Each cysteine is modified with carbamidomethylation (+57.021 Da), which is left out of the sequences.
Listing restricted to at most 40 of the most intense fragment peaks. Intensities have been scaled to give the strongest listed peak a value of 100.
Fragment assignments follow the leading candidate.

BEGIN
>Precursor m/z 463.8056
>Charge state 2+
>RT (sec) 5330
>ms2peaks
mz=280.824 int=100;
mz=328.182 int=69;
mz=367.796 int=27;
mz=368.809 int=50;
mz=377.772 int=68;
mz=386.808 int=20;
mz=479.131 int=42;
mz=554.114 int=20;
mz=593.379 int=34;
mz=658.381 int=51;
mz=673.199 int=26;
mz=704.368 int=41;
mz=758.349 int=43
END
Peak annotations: b3 (328.18)
Possible identities:
#1 VIDPKKVK: 60%
Measured neutral mass: 925.597 Da

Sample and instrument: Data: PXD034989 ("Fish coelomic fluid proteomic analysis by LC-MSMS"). Enzymatic digestion was performed using trypsin. The mass spectrometer was timsTOF Pro.